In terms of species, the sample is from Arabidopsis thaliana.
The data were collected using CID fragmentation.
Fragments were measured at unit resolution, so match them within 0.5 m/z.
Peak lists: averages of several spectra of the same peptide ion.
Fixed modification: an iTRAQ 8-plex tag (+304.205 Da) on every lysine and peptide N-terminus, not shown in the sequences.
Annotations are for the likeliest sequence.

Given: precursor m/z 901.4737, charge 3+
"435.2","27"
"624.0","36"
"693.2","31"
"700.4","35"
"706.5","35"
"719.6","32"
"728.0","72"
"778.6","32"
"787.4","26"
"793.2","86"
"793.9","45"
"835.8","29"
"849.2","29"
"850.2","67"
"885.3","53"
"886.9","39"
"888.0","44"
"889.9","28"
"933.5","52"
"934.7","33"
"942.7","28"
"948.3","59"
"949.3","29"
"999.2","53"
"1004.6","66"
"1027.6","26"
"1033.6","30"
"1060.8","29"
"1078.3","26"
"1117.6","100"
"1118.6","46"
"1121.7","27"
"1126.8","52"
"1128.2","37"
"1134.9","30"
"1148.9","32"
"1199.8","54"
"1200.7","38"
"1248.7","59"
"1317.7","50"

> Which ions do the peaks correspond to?
435.2: y3; 706.5: y6; 933.5: y8; 1004.6: y9; 1117.6: y10; 1248.7: y11; 700.4: b3; 1317.7: b9; 728.0: b10^2+; 793.9: b11^2+; 850.2: b12^2+; 942.7: b14^2+; 999.2: b15^2+; 1027.6: b16^2+; 1134.9: b18^2+; 934.7: y8 13C; 1118.6: y10 13C

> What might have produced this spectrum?
TFFPYSQAAHMLANLGVDLFR (confidence 99%)

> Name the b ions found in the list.
b3, b9, b10, b11, b12, b14, b15, b16 and b18.

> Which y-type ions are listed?
y3, y6, y8, y9, y10 and y11.

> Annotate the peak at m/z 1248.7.
The peak at m/z 1248.7 belongs to y11, i.e. the last 11 residues (MLANLGVDLFR), charge 1+.